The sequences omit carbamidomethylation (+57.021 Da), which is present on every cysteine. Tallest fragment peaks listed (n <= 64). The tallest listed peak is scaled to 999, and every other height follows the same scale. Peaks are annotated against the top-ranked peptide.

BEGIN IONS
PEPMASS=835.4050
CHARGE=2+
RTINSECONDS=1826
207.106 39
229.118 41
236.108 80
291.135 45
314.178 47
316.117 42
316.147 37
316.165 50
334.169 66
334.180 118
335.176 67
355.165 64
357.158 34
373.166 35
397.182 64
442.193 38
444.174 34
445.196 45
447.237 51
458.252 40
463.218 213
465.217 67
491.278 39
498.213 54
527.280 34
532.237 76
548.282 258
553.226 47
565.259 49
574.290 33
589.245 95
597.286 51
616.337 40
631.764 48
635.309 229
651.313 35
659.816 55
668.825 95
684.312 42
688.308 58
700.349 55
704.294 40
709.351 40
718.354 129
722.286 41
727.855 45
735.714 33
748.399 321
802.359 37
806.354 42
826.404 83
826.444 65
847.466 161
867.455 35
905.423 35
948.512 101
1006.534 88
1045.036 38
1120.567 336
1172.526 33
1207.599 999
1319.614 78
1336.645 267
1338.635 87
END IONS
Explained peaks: 1207.599 y11; 1120.567 y10; 748.399 y6; 1336.645 y12; 548.282 y4; 635.309 y5; 463.218 b4; 847.466 y7; 718.354 y13²⁺; 334.180 b3; 948.512 y8; 668.825 y12²⁺; 826.404 parent-H2O²⁺; 1319.614 b13-H2O; 532.237 b5-H2O; 659.816 y12-H2O²⁺; 447.237 y3; 316.165 b3-H2O; 722.286 b7; 229.118 internal VE; 704.294 b7-H2O; 709.351 y13-H2O²⁺
Best candidate: SFVESN(deam)GTVLSTNWK - likely

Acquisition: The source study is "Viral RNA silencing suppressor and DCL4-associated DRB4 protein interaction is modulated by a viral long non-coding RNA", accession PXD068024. Species sampled: Nicotiana benthamiana. Conditions of this sample: material: leaf; treatment: TurboID-EYFP-p14 (bait); extract: streptavidin enrichment of biotinylated proteins; dose: 200 µM biotin; time: 40 h post-infiltration plus 6 h biotin; method: timsTOF Pro 2, DDA. The digestion used trypsin.